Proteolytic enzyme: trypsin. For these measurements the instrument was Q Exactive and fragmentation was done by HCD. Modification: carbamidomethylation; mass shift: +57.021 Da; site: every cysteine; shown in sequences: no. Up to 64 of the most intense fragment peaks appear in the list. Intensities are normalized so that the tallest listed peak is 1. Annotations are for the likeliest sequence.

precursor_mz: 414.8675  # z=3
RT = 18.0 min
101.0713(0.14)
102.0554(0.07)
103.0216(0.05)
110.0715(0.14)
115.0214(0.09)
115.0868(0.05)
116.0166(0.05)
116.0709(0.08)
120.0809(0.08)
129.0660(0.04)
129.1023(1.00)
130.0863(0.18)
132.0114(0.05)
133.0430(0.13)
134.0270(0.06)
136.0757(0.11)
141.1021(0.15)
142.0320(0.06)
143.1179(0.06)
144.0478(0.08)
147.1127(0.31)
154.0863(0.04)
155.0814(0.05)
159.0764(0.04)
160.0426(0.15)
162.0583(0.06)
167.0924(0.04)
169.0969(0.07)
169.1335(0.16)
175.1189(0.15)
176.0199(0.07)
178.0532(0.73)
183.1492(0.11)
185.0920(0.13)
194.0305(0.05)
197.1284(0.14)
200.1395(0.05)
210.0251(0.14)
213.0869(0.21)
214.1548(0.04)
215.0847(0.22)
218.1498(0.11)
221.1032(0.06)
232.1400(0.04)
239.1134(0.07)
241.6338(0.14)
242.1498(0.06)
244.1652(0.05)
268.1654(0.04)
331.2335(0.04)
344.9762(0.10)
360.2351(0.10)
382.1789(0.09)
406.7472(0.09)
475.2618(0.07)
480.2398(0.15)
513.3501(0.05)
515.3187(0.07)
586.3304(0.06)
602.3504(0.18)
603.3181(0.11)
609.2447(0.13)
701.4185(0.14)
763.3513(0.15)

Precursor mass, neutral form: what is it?
Using (m/z − 1.00728) × 3, the mass is 1241.581 Da.

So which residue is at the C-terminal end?
K (lysine).

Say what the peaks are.
129.1023 y1-H2O | 130.0863 y1-NH3 | 133.0430 imm. C(cam) | 141.1021 a2 | 147.1127 y1 | 169.0969 b2 | 360.2351 y3 | 382.1789 y7++ | 475.2618 y4 | 480.2398 b5 | 603.3181 y6 | 763.3513 y7

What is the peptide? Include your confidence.
APDPVCGADGRK
Estimated confidence: almost certain, 99%
Alternative assignments: none close

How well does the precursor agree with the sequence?
The theoretical m/z is 414.8680, which gives an error of -1.3 ppm.

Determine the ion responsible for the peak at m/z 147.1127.
Peak m/z 147.1127 -> y1: the last residue (K), charge 1+.

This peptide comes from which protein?
Kazal-like domain-containing protein (A0A1I8GY59), residues 566 to 577; the same sequence is also encoded elsewhere (other genes: 3).

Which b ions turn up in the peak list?
b2 and b5.